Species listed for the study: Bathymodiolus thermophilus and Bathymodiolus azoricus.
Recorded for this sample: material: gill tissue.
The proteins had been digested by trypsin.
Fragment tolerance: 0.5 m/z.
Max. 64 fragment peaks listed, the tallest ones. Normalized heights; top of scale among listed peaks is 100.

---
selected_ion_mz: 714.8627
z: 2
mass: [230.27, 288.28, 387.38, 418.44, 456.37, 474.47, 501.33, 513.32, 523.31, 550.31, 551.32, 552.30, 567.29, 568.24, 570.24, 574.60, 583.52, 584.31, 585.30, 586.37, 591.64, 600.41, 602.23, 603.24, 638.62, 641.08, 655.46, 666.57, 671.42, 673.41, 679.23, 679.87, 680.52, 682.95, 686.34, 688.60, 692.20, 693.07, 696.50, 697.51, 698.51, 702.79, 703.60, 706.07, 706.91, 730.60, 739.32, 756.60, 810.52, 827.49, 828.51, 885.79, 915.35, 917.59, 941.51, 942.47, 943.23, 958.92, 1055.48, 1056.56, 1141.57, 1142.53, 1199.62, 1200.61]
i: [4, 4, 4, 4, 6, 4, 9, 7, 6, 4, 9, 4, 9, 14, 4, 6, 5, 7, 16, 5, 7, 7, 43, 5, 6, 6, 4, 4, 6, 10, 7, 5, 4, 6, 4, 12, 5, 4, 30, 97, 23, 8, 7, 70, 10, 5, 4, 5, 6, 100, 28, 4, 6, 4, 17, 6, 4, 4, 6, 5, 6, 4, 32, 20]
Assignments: {"827.49": "y8", "706.07": "parent-H2O 2+", "602.23": "b6", "1199.62": "y12", "828.51": "y8 M+1", "1200.61": "y12 M+1", "941.51": "y9", "585.30": "b6-NH3 or y5-NH3", "673.41": "y6", "501.33": "y4", "600.41": "y12 2+", "942.47": "y9 M+1", "1055.48": "y10", "1141.57": "b12", "603.24": "b6 M+1", "1056.56": "y10 M+1", "739.32": "b8-NH3", "230.27": "b2", "288.28": "y2", "387.38": "y3"}
Putative peptide: TQGSNNPGATNVLR (confident, 99%)
Calculated monoisotopic mass: 1427.7117 Da
Error: -0.6 ppm
Bond coverage: 8 of 13
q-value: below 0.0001
Order taken from the database: T1-Q2, G3-S4, P7-G8, A9-T10, L13-R14